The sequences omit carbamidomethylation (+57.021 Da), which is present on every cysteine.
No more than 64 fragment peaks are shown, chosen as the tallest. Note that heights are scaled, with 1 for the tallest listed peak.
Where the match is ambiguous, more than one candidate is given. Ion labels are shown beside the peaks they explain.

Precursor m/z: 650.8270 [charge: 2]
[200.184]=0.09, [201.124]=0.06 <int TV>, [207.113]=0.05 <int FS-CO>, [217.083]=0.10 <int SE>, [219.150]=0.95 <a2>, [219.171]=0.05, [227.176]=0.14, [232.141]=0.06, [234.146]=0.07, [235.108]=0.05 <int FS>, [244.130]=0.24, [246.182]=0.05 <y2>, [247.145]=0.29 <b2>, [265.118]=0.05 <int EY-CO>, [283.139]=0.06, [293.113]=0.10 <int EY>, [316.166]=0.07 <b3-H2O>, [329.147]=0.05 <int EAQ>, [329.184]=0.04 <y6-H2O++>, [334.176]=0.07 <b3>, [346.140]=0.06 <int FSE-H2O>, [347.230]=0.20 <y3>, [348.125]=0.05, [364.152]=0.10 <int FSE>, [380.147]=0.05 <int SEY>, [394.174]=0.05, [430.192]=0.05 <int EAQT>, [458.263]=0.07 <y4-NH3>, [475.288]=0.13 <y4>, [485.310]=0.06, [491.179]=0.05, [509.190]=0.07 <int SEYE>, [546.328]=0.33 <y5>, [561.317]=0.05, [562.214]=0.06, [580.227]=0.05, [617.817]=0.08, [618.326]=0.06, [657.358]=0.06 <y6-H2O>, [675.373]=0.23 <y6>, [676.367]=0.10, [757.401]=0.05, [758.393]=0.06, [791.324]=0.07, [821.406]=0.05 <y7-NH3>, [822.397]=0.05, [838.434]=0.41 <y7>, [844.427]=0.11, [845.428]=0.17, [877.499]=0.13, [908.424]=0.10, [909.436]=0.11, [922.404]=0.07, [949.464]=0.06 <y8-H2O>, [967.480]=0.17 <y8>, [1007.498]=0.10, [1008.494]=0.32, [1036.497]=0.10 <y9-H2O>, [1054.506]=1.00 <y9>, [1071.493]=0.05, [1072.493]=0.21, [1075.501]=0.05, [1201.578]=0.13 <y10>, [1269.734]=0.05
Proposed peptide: VFSEYEAQTVK 99%
PTMs: none; Elemental formula: C59H89N13O20; Calculated monoisotopic mass: 1299.6347 Da; Error: +3.7 ppm; Protein: Carboxypeptidase (LOC113515060, A0A6J1WJY3); Protein's organism: Galleria mellonella

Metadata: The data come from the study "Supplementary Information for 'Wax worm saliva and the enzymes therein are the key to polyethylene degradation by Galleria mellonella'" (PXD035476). The sample comes from Galleria mellonella. Experimental condition: material: saliva; time: larva; medium: beeswax. Protease: trypsin. Spectra were acquired on Q Exactive HF.